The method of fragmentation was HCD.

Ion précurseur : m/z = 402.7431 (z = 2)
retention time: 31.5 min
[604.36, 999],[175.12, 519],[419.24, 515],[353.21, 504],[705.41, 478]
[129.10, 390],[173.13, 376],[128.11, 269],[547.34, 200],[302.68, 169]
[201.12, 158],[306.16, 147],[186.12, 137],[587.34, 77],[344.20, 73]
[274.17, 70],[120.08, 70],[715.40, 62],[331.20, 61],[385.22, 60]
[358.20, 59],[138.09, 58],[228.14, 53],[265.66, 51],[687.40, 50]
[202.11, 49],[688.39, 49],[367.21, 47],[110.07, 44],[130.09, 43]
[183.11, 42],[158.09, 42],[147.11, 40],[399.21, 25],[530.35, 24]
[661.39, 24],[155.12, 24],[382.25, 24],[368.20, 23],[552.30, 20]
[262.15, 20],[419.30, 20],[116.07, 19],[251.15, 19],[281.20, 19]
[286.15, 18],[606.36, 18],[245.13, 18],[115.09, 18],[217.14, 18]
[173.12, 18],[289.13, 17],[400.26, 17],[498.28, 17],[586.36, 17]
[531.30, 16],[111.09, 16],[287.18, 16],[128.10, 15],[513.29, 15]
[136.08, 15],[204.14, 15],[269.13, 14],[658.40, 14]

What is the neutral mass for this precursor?
A neutral mass of 803.472 Da follows from (m/z − 1.00728) × 2.

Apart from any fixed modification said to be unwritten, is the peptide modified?
No modifications to list.

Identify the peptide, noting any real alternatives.
  VTGKLMR: secure

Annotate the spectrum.
158.09 is y1-NH3, 173.13 is a2, 175.12 is y1, 183.11 is b2-H2O, 186.12 is int(GK), 201.12 is b2, 217.14 is int(LM-CO), 245.13 is int(LM), 265.66 is y4-NH3^2+, 274.17 is y4^2+, 289.13 is y2-NH3, 302.68 is y5^2+, 306.16 is y2, 344.20 is y6-H2O^2+, 353.21 is y6^2+, 400.26 is int(TGKL), 419.24 is y3, 547.34 is y4, 587.34 is y5-NH3, 604.36 is y5, 687.40 is y6-H2O, 705.41 is y6

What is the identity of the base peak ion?
At m/z 604.36 the ion is y5, which denotes the last 5 residues (GKLMR), charge 1+.

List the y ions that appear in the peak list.
y1, y2, y3, y4, y5 and y6.